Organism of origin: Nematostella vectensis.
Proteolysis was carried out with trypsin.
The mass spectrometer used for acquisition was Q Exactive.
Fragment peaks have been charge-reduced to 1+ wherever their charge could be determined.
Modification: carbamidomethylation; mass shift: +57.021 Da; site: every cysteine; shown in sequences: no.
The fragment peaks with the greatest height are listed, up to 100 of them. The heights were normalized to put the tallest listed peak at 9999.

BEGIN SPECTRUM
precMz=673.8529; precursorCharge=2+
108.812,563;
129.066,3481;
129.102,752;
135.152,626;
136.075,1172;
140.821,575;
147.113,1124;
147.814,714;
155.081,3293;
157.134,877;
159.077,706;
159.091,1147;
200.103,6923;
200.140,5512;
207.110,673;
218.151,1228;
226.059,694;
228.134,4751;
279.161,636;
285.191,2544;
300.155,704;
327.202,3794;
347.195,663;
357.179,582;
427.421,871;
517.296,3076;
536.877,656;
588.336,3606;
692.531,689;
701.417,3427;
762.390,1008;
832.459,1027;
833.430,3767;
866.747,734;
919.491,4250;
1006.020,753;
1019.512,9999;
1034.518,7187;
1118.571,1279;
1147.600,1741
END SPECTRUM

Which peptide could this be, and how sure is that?
AGALDSMIAGLEAK (99%)

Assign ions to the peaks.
[(1034.518, "y10"), (200.103, "b3"), (200.140, "y2-H2O"), (919.491, "y9"), (588.336, "y6"), (129.066, "b2"), (701.417, "y7"), (517.296, "y5"), (1147.600, "y11"), (218.151, "y2"), (147.113, "y1"), (832.459, "y8"), (129.102, "y1-H2O"), (300.155, "internal ALD"), (347.195, "y3"), (357.179, "internal GALD")]